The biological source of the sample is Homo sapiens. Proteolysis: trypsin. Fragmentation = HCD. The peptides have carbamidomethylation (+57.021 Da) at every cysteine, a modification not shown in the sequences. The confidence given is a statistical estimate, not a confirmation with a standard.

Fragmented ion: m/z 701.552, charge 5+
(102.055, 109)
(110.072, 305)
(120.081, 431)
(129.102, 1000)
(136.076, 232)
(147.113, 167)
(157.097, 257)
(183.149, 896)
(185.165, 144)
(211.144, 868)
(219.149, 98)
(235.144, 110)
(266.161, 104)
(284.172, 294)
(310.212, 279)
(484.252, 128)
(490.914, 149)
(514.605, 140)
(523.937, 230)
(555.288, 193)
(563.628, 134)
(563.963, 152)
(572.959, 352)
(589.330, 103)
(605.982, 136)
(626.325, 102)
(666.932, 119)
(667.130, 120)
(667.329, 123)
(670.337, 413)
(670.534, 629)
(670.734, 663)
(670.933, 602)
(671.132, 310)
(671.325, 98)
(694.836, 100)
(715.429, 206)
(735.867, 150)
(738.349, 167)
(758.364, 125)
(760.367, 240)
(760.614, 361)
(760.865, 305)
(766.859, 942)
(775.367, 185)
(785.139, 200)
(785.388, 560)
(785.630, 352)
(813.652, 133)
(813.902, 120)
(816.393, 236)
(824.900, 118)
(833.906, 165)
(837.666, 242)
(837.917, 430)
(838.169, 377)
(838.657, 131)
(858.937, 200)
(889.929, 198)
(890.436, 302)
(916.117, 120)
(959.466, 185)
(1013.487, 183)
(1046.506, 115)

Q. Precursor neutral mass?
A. It comes to 3502.724 Da, via (m/z − 1.00728) × 5.

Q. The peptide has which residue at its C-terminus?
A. Lysine, symbol K.

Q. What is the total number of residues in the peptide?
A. It contains 32 residues.

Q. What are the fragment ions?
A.
102.055: Imm-E
110.072: Imm-H
120.081: Imm-F
129.102: a2
136.076: Imm-Y
147.113: y1
157.097: b2
266.161: y2-H2O
284.172: y2
310.212: internal VPL
484.252: y4
523.937: b13+++
555.288: y5
626.325: y6
670.337: y30^5
670.534: y30^5 iso1
670.734: y30^5 iso2
670.933: y30^5 iso3
694.836: y13++
738.349: y14++
766.859: y15++
816.393: y16++
889.929: y17++
890.436: y17++ iso1
916.117: y25+++
959.466: y19-NH3++
1013.487: y27+++
1046.506: y28+++

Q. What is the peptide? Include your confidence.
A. GVPLVYEAFNWRHGVFVGSAMRSESTAAAEHK
ID confidence: 0.99